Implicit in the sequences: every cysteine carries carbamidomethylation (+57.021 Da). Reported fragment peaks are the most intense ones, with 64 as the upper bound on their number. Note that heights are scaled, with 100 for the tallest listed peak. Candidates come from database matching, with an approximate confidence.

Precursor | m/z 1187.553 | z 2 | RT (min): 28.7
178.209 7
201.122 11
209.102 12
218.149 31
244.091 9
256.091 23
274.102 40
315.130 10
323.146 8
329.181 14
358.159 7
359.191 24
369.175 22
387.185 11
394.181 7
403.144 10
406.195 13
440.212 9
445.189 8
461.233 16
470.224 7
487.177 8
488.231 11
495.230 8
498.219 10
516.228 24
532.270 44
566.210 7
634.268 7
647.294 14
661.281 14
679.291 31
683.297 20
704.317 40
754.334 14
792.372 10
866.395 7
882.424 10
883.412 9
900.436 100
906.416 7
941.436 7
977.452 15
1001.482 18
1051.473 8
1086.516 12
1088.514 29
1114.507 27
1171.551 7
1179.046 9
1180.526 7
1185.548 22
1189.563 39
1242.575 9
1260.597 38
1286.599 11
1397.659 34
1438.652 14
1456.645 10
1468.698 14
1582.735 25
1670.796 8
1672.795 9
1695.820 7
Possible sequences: {"ASDIEYINAHATSTPVGDANEAK": "99%"}
Chemical formula: C100H156N28O39 | Monoisotopic mass: 2373.1084 Da | Intensity explained: 85% | Backbone bonds with an ion: 17 of 22 | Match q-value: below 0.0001 | Source protein: 3-oxoacyl-[acyl-carrier-protein] synthase 1 (Fjoh_1106, A5FKY0)
Peak assignments:
  201.122 y(2)-NH3
  209.102 internal AH
  218.149 y(2)
  244.091 internal NE
  256.091 b(3)-H2O
  274.102 b(3)
  315.130 internal ANE
  323.146 internal NAH
  329.181 y(3)-H2O
  358.159 internal DIE
  359.191 a(4)
  369.175 b(4)-H2O
  387.185 b(4)
  394.181 internal NAHA
  406.195 internal IEY
  440.212 internal PVGDA
  445.189 internal SDIE
  461.233 y(4)
  488.231 a(5)
  498.219 b(5)-H2O
  516.228 b(5)
  532.270 y(5)
  647.294 y(6)
  661.281 b(6)-H2O
  679.291 b(6)
  704.317 y(7)
  792.372 b(7)
  882.424 y(9)-H2O
  883.412 y(9)-NH3
  900.436 y(9)
  906.416 b(8)
  977.452 b(9)
  1001.482 y(10)
  1086.516 a(10)
  1088.514 y(11)
  1114.507 b(10)
  1171.551 y(12)-H2O
  1179.046 p-NH3^2+
  1185.548 b(11)
  1189.563 y(12)
  1260.597 y(13)
  1286.599 b(12)
  1397.659 y(14)
  1468.698 y(15)
  1582.735 y(16)
  1670.796 b(16)
  1695.820 y(17)

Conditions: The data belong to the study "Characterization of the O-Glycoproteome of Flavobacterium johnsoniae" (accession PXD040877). The sample comes from Flavobacterium johnsoniae UW101. Conditions of this sample: strain: UW101; material: soluble fraction; extract: SDS-PAGE gel bands, trypsin digest. Protease used: trypsin. MS instrument: Orbitrap Fusion Lumos.